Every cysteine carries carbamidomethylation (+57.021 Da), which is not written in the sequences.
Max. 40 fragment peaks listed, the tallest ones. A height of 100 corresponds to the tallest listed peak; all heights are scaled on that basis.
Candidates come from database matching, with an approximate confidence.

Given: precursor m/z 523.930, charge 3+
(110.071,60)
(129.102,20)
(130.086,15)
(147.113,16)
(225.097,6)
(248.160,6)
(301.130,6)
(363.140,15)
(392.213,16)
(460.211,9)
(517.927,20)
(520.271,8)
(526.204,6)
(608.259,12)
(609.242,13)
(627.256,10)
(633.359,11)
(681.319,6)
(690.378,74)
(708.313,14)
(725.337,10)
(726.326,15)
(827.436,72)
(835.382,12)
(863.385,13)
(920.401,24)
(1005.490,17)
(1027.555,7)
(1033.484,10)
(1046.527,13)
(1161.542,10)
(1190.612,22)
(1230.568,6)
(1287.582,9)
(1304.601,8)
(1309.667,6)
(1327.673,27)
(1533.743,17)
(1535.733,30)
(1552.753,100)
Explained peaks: 110.071 -> immonium H, 129.102 -> y1-H2O+, 130.086 -> y1-NH3+, 147.113 -> y1+, 225.097 -> b2-H2O+, 248.160 -> y2+, 301.130 -> internal HY, 363.140 -> b3-NH3+, 392.213 -> y4+, 460.211 -> b8-H2O++, 517.927 -> prec-H2O+++, 520.271 -> y5+, 526.204 -> b4-NH3+, 627.256 -> b5-NH3+, 633.359 -> y6+, 690.378 -> y7+, 725.337 -> b6-H2O+, 726.326 -> b6-NH3+, 827.436 -> y8+, 863.385 -> b7-NH3+, 920.401 -> b8-NH3+, 1027.555 -> y10+, 1033.484 -> b9-NH3+, 1161.542 -> b10-NH3+, 1190.612 -> y11+, 1304.601 -> b12-H2O+, 1309.667 -> y12-H2O+, 1327.673 -> y12+
Peptide call: QNHYTVHGLQSGTK (very high)
Modifications: none
Molecular formula: C67H104N22O22
Share of listed intensity explained: 68%
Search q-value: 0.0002
Stretches of unproven order: Q1-N2, T5-V6, S11-G12

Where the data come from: Protease used: trypsin. Which instrument? Orbitrap Fusion Lumos.